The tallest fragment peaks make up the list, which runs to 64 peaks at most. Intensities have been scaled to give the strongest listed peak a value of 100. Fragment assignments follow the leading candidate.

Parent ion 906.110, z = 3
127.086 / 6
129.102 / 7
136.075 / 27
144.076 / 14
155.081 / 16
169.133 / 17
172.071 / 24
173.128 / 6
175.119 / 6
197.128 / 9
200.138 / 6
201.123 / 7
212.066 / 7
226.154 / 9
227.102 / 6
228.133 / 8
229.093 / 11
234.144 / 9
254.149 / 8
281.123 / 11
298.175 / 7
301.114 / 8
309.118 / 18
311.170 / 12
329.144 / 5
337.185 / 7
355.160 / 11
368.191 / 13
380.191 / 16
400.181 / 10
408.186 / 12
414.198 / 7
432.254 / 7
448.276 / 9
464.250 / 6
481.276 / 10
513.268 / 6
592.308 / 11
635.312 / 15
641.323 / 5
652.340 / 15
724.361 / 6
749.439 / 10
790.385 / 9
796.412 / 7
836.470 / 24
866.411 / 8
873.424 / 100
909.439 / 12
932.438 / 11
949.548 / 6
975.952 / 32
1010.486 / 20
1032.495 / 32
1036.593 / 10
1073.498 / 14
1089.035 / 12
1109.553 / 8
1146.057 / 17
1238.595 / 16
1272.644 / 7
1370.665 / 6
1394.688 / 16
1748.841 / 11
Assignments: 432.254 is y3 +REK | 724.361 is y5 +YE | 909.439 is y7 +GQ | 1010.486 is y8 +T | 1109.553 is y9 +V | 1238.595 is y10 +E | 1394.688 is y12 +GV | 1748.841 is y15 +PEQ | 932.438 is y16²⁺ +D | 975.952 is y17²⁺ +S | 1032.495 is y18²⁺ +L | 1089.035 is y19²⁺ +L | 1146.057 is y20²⁺ +N | 172.071 is b1 +[Carbamyl]-Q | 229.093 is b2 +G | 652.340 is b6 | 129.102 is y1-H2O | 866.411 is y15-NH3²⁺ | 212.066 is b2-NH3 | 309.118 is b3-NH3 | 408.186 is b4-NH3 | 635.312 is b6-NH3 | 144.076 is a1 | 127.086 is int(GP-CO) | 155.081 is int(GP) | 169.133 is int(PV-CO) | 173.128 is int(LS-CO) | 197.128 is int(PV) | 200.138 is int(NL-CO) | 201.123 is int(LS) | 227.102 is int(PE) | 228.133 is int(NL) | 254.149 is int(GPV) | 311.170 is int(PVN) | 355.160 is int(PEQ) | 368.191 is int(GPVN) | 414.198 is int(EQGV) | 136.075 is imm(Y)
Sequence: [Carbamyl]-QGPVNLLSDPEQGVEVTGQYEREK via the M+1 peak, probability 0.90
Modifications: carbamylation on the N-terminus
Calculated monoisotopic mass: 2714.3148 Da
Intensity explained: 60%
Bond coverage: 15 of 23
Observed mass: 2715.308 Da (M+1 peak)
Stretches of unproven order: P3-V4, P10-Q12, G13-V14, G18-Q19, Y20-E21, R22-K24

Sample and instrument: In terms of species, the sample is from Homo sapiens. Sample conditions: material: urine; clinical group: healthy; extract: protein fraction (ultrafiltration retentate, digested); fraction: fraction 3-5; method: LC-MS/MS, Q Exactive. The technique used to fragment the peptides was HCD.